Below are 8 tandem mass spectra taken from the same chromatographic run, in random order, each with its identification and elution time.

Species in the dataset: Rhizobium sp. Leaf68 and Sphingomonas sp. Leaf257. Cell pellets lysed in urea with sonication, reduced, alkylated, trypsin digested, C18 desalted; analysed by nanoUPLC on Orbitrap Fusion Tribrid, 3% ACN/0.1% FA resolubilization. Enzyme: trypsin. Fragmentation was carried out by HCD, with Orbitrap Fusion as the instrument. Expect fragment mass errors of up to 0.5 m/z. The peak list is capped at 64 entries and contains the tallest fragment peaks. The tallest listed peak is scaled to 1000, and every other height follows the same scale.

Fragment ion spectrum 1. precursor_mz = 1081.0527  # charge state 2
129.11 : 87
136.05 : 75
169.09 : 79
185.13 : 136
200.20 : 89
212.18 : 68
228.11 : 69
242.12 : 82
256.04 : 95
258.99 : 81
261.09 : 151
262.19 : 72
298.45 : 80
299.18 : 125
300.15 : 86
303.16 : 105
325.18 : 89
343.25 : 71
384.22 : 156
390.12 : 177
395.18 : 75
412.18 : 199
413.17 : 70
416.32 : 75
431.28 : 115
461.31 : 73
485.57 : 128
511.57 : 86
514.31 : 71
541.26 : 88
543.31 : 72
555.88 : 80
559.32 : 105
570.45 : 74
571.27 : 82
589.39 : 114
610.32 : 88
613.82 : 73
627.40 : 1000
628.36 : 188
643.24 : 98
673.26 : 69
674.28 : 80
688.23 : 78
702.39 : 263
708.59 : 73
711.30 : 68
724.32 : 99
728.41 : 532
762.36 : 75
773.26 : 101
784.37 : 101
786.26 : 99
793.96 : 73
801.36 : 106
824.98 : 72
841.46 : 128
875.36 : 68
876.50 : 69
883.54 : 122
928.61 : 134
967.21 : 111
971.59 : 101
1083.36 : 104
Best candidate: MEEAQLVVFDASLTPVQQR (0.99)
Ions assigned:
  261.09 b_2+
  303.16 y_2+
  390.12 b_3+
  431.28 y_3+
  461.31 b_4+
  571.27 b_5-H2O+
  610.32 y_5-NH3+
  627.40 y_5+
  628.36 y_5+ isotope
  674.28 a_6+
  702.39 b_6+
  711.30 y_6-NH3+
  728.41 y_6+
  784.37 b_7-NH3+
  801.36 b_7+
  841.46 y_7+
  883.54 b_8-NH3+
  928.61 y_8+
Recorded at 92.5 min

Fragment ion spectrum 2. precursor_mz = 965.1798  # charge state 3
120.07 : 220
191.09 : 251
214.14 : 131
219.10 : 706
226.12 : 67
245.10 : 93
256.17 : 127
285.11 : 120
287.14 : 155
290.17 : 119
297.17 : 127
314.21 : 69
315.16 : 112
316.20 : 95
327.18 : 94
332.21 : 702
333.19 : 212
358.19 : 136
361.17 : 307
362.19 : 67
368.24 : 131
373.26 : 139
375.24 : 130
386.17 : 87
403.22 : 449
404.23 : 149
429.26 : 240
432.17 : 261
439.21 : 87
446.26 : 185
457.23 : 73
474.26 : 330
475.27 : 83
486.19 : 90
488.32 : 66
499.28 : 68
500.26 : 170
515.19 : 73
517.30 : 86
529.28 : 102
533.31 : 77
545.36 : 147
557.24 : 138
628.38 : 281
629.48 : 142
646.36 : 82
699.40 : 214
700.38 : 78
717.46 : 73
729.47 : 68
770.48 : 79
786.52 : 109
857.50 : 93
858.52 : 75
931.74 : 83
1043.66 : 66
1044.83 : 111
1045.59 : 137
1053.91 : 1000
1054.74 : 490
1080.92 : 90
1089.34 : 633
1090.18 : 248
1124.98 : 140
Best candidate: AFIAAATAAPFSISQAAFNSVAGTVRPEK (0.99)
Ions assigned:
  120.07 immonium F
  191.09 a_2+
  219.10 b_2+
  314.21 b_3-H2O+
  332.21 b_3+
  373.26 y_3+
  375.24 a_4+
  403.22 b_4+
  404.23 b_4+ isotope
  429.26 y_8++
  446.26 a_5+
  457.23 b_5-NH3+
  474.26 b_5+
  475.27 b_5+ isotope
  529.28 y_4+
  545.36 b_6+
  628.38 y_5+
  629.48 y_5+ isotope
  646.36 b_7+
  699.40 b_8-H2O+
  700.38 b_8-H2O+ isotope
  717.46 b_8+
  729.47 y_6+
  770.48 b_9-H2O+
  786.52 y_7+ or b_17-H2O++
  857.50 y_8+
  931.74 y_18++
  1043.66 y_10+
  1053.91 y_20++
  1089.34 y_21++
Recorded at 103.3 min

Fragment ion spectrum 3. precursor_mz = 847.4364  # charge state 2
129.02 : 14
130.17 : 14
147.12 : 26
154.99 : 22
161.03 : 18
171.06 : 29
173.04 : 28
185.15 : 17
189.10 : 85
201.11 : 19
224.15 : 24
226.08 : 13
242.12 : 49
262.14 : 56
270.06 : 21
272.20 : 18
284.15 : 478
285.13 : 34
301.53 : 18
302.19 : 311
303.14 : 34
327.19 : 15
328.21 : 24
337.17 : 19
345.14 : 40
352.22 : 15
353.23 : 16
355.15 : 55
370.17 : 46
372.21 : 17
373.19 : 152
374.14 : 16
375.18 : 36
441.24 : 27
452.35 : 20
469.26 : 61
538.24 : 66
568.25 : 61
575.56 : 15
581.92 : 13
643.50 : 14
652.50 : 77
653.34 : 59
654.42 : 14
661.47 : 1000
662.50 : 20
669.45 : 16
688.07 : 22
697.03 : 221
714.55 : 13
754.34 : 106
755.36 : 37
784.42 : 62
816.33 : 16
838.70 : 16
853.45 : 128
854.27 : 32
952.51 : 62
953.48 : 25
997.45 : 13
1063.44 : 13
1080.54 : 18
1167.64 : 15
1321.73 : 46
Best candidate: TSLAPGSQVVTDYLDK (0.99)
Ions assigned:
  147.12 y_1+
  171.06 b_2-H2O+
  189.10 b_2+
  262.14 y_2+
  284.15 b_3-H2O+
  302.19 b_3+
  345.14 a_4+
  355.15 b_4-H2O+
  373.19 b_4+
  374.14 b_4+ isotope
  375.18 y_3+
  538.24 y_4+
  652.50 y_12-H2O++
  653.34 y_5+
  654.42 y_5+ isotope
  661.47 y_12++
  697.03 y_13++
  754.34 y_6+
  755.36 y_6+ isotope
  853.45 y_7+
  854.27 y_7+ isotope
  952.51 y_8+
  953.48 y_8+ isotope
  1321.73 y_12+
Recorded at 73.9 min

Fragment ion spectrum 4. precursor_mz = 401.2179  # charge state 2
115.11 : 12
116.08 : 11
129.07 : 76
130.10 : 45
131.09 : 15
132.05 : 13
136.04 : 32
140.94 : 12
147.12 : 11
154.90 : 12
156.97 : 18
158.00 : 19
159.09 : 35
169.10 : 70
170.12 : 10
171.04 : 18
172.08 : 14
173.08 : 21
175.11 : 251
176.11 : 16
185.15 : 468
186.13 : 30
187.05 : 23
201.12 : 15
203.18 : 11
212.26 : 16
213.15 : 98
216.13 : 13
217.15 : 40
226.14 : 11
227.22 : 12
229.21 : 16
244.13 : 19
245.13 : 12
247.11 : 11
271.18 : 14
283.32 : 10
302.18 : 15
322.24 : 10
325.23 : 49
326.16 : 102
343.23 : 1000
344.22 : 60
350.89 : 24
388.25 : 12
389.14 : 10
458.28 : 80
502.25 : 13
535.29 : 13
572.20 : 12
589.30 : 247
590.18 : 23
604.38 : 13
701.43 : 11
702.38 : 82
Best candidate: VLMDPAR (0.99)
Ions assigned:
  175.11 y_1+
  185.15 a_2+
  213.15 b_2+
  325.23 y_3-H2O+
  326.16 b_3-H2O+ or y_3-NH3+
  343.23 y_3+
  344.22 b_3+
  458.28 y_4+
  589.30 y_5+
  590.18 y_5+ isotope
  702.38 y_6+
Recorded at 29.8 min

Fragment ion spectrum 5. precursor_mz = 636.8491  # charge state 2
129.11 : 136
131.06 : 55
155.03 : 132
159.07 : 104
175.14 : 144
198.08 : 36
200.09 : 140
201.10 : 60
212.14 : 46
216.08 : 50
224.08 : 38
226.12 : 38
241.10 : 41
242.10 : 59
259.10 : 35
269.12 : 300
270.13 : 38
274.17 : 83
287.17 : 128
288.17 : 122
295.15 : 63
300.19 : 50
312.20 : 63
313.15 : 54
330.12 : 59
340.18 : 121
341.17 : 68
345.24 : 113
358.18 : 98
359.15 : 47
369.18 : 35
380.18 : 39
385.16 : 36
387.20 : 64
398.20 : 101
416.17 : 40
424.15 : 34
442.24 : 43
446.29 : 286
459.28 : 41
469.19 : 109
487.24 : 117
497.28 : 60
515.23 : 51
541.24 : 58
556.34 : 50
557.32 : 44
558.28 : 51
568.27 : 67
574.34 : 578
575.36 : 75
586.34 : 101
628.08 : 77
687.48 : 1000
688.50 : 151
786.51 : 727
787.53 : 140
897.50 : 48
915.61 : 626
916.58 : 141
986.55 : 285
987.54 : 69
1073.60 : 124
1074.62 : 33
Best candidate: AGASAEVIQTAVR (0.99)
Ions assigned:
  129.11 b_2+
  175.14 y_1+
  200.09 b_3+
  259.10 a_4+
  269.12 b_4-H2O+
  274.17 y_2+
  287.17 b_4+
  330.12 a_5+
  340.18 b_5-H2O+
  345.24 y_3+
  358.18 b_5+
  446.29 y_4+
  459.28 a_6+
  469.19 b_6-H2O+
  487.24 b_6+
  556.34 y_5-H2O+
  558.28 a_7+
  568.27 b_7-H2O+
  574.34 y_5+
  575.36 y_5+ isotope
  586.34 b_7+
  687.48 y_6+
  688.50 y_6+ isotope
  786.51 y_7+
  787.53 y_7+ isotope
  897.50 y_8-H2O+
  915.61 y_8+
  916.58 y_8+ isotope
  986.55 y_9+
  987.54 y_9+ isotope
  1073.60 y_10+
  1074.62 y_10+ isotope
Recorded at 42.3 min

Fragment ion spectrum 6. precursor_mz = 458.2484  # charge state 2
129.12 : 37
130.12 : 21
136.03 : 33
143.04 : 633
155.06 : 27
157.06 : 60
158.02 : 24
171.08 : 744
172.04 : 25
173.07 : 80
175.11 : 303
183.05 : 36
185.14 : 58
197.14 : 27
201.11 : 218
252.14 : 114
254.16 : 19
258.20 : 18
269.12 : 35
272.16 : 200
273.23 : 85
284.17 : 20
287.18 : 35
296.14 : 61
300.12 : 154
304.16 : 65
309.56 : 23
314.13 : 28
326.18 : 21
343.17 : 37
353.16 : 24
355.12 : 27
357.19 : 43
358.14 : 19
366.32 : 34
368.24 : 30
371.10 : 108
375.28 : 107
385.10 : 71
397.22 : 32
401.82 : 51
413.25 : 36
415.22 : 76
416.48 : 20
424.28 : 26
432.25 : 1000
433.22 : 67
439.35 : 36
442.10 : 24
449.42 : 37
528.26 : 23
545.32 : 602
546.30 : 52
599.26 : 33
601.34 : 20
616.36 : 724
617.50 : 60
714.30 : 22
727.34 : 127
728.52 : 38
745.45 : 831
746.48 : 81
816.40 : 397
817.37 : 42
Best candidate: VAEALGAER (0.99)
Ions assigned:
  143.04 a_2+
  157.06 y_1-H2O+
  171.08 b_2+
  175.11 y_1+
  272.16 a_3+
  287.18 y_2-NH3+
  300.12 b_3+
  304.16 y_2+
  343.17 a_4+
  353.16 b_4-H2O+
  357.19 y_3-H2O+
  371.10 b_4+
  375.28 y_3+
  415.22 y_4-NH3+
  432.25 y_4+
  433.22 y_4+ isotope
  528.26 y_5-NH3+
  545.32 y_5+
  546.30 y_5+ isotope
  616.36 y_6+
  617.50 y_6+ isotope
  727.34 y_7-H2O+
  728.52 y_7-H2O+ isotope
  745.45 y_7+
  746.48 y_7+ isotope
  816.40 y_8+
  817.37 y_8+ isotope
Recorded at 21.5 min

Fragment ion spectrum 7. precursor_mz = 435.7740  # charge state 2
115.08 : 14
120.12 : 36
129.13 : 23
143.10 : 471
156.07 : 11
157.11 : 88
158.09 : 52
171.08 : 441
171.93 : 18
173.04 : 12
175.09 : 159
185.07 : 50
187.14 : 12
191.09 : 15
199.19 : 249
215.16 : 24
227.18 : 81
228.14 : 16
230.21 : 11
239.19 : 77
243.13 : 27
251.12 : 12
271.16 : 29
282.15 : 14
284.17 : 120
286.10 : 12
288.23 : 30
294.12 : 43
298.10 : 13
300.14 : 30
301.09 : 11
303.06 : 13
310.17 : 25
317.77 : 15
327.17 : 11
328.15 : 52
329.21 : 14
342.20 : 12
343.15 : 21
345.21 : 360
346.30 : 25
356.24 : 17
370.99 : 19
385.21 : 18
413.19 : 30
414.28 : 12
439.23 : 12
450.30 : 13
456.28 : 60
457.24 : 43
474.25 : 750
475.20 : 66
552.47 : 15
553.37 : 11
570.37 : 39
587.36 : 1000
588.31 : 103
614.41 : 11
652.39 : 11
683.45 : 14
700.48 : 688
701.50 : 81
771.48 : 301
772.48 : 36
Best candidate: VAIIEGLR (0.99)
Ions assigned:
  143.10 a_2+
  157.11 y_1-H2O+
  171.08 b_2+
  175.09 y_1+
  271.16 y_2-NH3+
  284.17 b_3+
  288.23 y_2+
  294.12 y_5++
  328.15 y_3-NH3+
  345.21 y_3+
  456.28 y_4-H2O+
  474.25 y_4+
  475.20 y_4+ isotope
  570.37 y_5-NH3+
  587.36 y_5+
  588.31 y_5+ isotope
  700.48 y_6+
  701.50 y_6+ isotope
  771.48 y_7+
  772.48 y_7+ isotope
Recorded at 56.6 min

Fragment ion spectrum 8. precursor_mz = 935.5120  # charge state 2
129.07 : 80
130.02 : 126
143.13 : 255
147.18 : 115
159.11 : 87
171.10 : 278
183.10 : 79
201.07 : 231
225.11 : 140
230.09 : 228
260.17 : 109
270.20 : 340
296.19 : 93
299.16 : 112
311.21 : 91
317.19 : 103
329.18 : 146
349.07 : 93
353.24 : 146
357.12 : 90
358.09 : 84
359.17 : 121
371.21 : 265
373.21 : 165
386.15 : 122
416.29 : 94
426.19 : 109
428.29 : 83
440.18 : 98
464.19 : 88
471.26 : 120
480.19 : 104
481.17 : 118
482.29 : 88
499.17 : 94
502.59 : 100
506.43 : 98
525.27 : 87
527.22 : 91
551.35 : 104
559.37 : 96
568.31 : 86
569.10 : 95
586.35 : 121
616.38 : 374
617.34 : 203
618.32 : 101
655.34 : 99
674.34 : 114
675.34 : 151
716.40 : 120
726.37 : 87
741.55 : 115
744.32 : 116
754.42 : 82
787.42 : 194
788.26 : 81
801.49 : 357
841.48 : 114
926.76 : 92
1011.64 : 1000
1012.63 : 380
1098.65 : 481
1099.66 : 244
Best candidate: GIVTQSWSPLGQGGELLK (0.99)
Ions assigned:
  129.07 y_1-H2O+
  143.13 a_2+
  147.18 y_1+
  159.11 immonium W
  171.10 b_2+
  260.17 y_2+
  270.20 b_3+
  353.24 b_4-H2O+
  371.21 b_4+
  373.21 y_3+
  471.26 a_5+
  499.17 b_5+
  506.43 y_10++
  559.37 y_5+
  568.31 b_6-H2O+
  586.35 b_6+
  616.38 y_6+
  744.32 y_7+ or a_7+
  754.42 b_7-H2O+
  801.49 y_8+
  841.48 b_8-H2O+
  926.76 parent-H2O++
  1011.64 y_10+
  1012.63 y_10+ isotope
  1098.65 y_11+
  1099.66 y_11+ isotope
Recorded at 90.0 min